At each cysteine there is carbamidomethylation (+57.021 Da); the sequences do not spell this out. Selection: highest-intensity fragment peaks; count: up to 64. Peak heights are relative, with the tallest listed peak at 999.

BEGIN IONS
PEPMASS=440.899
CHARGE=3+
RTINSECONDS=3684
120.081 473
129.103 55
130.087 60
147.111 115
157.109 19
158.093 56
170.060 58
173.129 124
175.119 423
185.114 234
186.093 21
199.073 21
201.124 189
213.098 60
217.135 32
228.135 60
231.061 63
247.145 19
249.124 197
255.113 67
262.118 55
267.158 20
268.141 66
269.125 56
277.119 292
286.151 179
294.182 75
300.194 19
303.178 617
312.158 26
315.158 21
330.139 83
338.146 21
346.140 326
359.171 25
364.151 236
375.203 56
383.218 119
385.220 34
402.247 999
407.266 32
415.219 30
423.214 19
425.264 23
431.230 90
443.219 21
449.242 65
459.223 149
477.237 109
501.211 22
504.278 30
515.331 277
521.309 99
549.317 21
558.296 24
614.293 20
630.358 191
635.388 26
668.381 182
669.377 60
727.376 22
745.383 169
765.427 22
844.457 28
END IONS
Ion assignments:
imm(F)	120.081
y1-H2O	157.109
y1-NH3	158.093
internal SL-CO	173.129
y1	175.119
internal SL	201.124
internal VQ	228.135
internal DD	231.061
a2	249.124
b2	277.119
y2-NH3	286.151
internal SLV	300.194
y2	303.178
b3-H2O	346.140
b3	364.151
y3-NH3	385.220
y3	402.247
internal SLVD	415.219
a4	449.242
b4-H2O	459.223
b4	477.237
y4	515.331
b5-H2O	558.296
y5	630.358
y6-H2O	727.376
y6	745.383
y7	844.457
ID: FESLVDDLVQR
Assignment confidence: near certain
Molecular formula: C58H93N15O20
Matched intensity: 73%
Protein match: Chaperone protein DnaK (dnaK, Q57AD7)
Protein positions: 300-310
Taxon: Brucella abortus
Neutral mass: 1319.675 Da

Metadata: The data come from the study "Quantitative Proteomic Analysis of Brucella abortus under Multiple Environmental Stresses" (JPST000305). The sample was prepared from Brucella abortus. Sample details: strain: 104-M; material: cells. The proteins underwent trypsin digestion. The experiment used Q Exactive as its mass spectrometer.